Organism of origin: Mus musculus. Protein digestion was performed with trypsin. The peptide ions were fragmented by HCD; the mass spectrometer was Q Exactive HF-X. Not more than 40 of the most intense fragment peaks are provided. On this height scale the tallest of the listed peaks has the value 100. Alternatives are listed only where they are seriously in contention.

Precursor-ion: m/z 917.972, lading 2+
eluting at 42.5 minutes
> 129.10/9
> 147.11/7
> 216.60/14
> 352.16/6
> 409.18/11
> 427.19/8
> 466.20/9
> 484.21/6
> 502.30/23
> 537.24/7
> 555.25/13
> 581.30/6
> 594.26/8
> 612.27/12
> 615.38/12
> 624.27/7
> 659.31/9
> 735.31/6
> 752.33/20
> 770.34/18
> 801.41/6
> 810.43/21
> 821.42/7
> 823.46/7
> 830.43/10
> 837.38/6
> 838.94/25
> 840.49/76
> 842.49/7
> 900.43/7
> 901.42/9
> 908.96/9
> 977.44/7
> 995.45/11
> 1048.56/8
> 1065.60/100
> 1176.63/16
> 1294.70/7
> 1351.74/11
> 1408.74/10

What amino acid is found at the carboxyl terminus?
Lysine, written K.

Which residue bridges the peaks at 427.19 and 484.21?
The spacing of 57.02 matches glycine (G), whose residue mass is 57.02.

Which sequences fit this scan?
SAGPGGGGTQPQPQLNQLK
Conf.: very strong, 99%
Competing matches: none found

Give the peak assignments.
y1-H2O	129.10
y1	147.11
b5-H2O	352.16
b6-H2O	409.18
b6	427.19
b7-H2O	466.20
b7	484.21
y4	502.30
y5	615.38
b9-H2O	624.27
b10-H2O	752.33
b10	770.34
y16^2	810.43
y7-NH3	823.46
y17-NH3^2	830.43
y17^2	838.94
y7	840.49
p-H2O^2	908.96
b12-H2O	977.44
b12	995.45
y9	1065.60
y10-NH3	1176.63
y11	1294.70
y12	1351.74

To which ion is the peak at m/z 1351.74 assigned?
The m/z 1351.74 peak is y12, meaning the last 12 residues (GTQPQPQLNQLK), charge 1+.

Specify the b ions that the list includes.
b6, b7, b10 and b12.

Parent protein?
Probable ATP-dependent RNA helicase DDX6 (Ddx6, P54823), residues 28 to 46.

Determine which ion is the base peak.
m/z 1065.60 is due to y9, that is, the last 9 residues (PQPQLNQLK), charge 1+.